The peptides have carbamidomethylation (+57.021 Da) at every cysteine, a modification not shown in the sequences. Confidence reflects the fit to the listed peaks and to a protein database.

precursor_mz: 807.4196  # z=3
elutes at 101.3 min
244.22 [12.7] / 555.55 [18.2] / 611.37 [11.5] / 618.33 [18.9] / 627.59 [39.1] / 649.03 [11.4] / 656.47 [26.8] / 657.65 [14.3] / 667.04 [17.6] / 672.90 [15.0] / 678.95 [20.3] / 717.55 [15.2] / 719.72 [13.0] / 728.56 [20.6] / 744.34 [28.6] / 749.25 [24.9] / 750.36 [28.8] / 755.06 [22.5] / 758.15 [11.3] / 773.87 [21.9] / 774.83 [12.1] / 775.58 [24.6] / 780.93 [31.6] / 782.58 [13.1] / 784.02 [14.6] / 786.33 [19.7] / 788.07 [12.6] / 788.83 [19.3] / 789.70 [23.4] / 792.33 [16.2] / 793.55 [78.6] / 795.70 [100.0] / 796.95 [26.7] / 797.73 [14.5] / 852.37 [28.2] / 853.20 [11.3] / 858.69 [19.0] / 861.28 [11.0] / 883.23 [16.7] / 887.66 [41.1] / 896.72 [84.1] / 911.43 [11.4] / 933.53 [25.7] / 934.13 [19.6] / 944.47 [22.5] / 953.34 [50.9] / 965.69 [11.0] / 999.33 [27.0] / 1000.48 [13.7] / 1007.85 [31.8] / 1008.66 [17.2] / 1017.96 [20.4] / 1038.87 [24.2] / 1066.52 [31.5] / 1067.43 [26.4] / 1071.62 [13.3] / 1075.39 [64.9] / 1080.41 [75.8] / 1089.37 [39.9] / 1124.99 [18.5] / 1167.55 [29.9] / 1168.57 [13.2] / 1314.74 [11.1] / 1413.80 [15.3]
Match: ATVDEIAQHSDFVTLHTPLTPK (prob. 99%)
Formula: C108H170N28O35 | Calculated monoisotopic mass: 2419.2383 Da | Intensity explained: 54% | Cleavages seen: 18 of 21 | From protein: D-3-phosphoglycerate dehydrogenase (serA, A0A0H3KDB7) | Protein positions: 189-210 | Taxon: Staphylococcus aureus | Residues the ladder does not order: S10-D11, P18-L19, P21-K22
Identified fragments:
m/z 896.72: y16++
m/z 793.55: y7
m/z 1075.39: y19++
m/z 953.34: y17++
m/z 887.66: y16-H2O++
m/z 1089.37: b20++
m/z 627.59: y11++
m/z 1007.85: y9
m/z 1167.55: b11
m/z 750.36: y20+++
m/z 656.47: y6
m/z 796.95: y14++
m/z 933.53: b17++
m/z 775.58: y7-H2O
m/z 1038.87: b19++
m/z 728.56: y13++
m/z 1017.96: y18++
m/z 678.95: y18+++
m/z 1124.99: y20++
m/z 555.55: y5
m/z 1008.66: y9 M+1
m/z 883.23: b16++
m/z 1413.80: b13
m/z 784.02: y21+++
m/z 657.65: y6 M+1
m/z 1168.57: b11 M+1
m/z 244.22: y2
m/z 611.37: b6-H2O
m/z 758.15: b14++
m/z 1314.74: b12
m/z 861.28: y15++
m/z 965.69: b9

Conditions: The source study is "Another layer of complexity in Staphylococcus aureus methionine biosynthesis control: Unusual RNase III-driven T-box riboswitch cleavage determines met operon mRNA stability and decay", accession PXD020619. Sample species: Staphylococcus aureus subsp. aureus str. Newman. Digestion enzyme: trypsin. These are CID spectra. Low-resolution MS/MS; allow 0.5 m/z on fragment masses.